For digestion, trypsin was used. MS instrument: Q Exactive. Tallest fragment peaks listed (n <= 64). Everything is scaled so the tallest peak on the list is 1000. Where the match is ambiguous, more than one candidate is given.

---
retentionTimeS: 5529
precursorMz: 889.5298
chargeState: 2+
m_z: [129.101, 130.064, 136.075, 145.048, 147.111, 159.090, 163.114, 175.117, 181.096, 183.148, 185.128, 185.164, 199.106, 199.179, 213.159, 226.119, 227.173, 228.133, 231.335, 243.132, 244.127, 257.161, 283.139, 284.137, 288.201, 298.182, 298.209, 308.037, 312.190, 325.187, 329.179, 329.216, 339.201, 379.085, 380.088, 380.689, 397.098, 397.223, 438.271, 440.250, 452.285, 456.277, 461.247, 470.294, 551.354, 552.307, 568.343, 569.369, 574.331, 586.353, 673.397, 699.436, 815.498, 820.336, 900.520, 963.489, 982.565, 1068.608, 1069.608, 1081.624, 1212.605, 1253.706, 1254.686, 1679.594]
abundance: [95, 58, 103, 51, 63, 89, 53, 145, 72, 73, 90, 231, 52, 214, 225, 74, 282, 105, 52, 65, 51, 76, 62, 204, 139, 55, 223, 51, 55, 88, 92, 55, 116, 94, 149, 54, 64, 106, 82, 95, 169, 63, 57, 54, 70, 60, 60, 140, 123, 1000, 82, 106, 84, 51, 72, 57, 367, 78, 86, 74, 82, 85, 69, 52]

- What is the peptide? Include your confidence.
  ILAATVQVPWIPTLQK, probability 99%

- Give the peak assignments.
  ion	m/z
y(1)	147.111
y(5)	586.353
y(6)	699.436
y(8)	982.565
y(9)	1081.624
b(2)	227.173
b(3)	298.209
b(5)	470.294
b(6)	569.369
y(1)-H2O	129.101
y(2)-H2O	257.161
y(5)-H2O	568.343
b(5)-H2O	452.285
b(6)-H2O	551.354
a(2)	199.179
internal PT-H2O	181.096
internal LA	185.128
internal PT	199.106
internal AAT-H2O	226.119
internal VQ	228.133
internal AAT	244.127
internal PW	284.137
internal IPT	312.190
internal QVP	325.187
internal TVQ	329.179
internal PWI	397.223
internal PTLQ	440.250
imm W	159.090

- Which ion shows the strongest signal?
  Peak at m/z 586.353, assigned y(5): the last 5 residues (PTLQK), charge 1+.

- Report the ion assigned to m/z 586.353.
  The m/z 586.353 peak is y(5), meaning the last 5 residues (PTLQK), charge 1+.

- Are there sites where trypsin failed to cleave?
  No.